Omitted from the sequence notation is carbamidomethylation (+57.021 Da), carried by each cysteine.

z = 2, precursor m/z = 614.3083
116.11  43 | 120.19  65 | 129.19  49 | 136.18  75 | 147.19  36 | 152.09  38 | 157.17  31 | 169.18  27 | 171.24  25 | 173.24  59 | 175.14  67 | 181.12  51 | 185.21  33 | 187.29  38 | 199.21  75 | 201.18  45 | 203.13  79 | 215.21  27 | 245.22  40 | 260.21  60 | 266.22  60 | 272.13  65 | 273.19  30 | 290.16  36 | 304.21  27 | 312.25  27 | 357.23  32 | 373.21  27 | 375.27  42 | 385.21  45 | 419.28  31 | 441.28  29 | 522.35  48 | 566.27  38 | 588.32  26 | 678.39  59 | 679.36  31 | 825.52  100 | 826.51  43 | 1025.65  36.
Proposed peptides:
1. [+42.0106]-CSIFGVFDIK (firm)
PTMs: acetylation on the N-terminus
Elemental formula: C57H86N12O16S
Backbone bonds with an ion: 7 of 9
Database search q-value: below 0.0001
Source protein: Asparagine synthetase B [glutamine-hydrolyzing] (asnB, P22106)
Protein positions: 2-11
Species: Escherichia coli
Measured neutral mass: 1226.602 Da
Stretches of unproven order: G5-V6, F7-D8
Interpreted peaks: y1 = 147.19, y2 = 260.21, y4 = 522.35, y6 = 678.39, y7 = 825.52, y9 = 1025.65, b1 = 203.13, b2 = 290.16, y1-H2O = 129.19, b2-H2O = 272.13, b3-H2O = 385.21, a1 = 175.14, y3 or a3 = 375.27, Imm-F = 120.19, y6 isotope = 679.36, y7 isotope = 826.51

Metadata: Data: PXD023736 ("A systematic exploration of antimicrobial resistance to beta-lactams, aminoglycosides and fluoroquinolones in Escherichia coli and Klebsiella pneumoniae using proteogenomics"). The biological material was derived from Escherichia coli. Conditions of this sample: material: cell pellet; medium: Mueller-Hinton II broth; time: overnight culture. For digestion, trypsin was used. The measurements used Orbitrap Fusion Lumos as the mass spectrometer and HCD for fragmentation. Fragment tolerance: 0.5 m/z.